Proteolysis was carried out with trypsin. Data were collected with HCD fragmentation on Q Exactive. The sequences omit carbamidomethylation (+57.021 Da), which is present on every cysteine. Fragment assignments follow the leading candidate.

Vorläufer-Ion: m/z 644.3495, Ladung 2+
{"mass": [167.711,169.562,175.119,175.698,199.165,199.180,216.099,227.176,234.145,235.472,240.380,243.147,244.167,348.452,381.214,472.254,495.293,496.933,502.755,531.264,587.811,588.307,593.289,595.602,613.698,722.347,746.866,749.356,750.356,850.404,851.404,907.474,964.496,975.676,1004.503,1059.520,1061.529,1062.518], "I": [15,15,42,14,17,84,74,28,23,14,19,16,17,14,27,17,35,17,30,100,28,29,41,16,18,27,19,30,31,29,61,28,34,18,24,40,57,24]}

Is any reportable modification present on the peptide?
No modifications to list.

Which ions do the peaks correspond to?
y2 234.145 | y3 381.214 | y5 593.289 | y6 722.347 | y9 1004.503 | y9^2+ 502.755 | y10 1061.529 | y10^2+ 531.264 | y11^2+ 587.811 | b2 227.176 | b9 907.474 | a2 199.180

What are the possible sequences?
ILGPGKEPDFSK
Match confidence: near certain, 99%

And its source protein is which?
Pyruvate carboxylase c-terminal domain (pycA, O67484), residues 413 to 424.

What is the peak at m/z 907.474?
m/z 907.474 is assigned as b9, that is, the first 9 residues (ILGPGKEPD), charge 1+.

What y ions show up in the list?
y2, y3, y5, y6, y9, y10 and y11.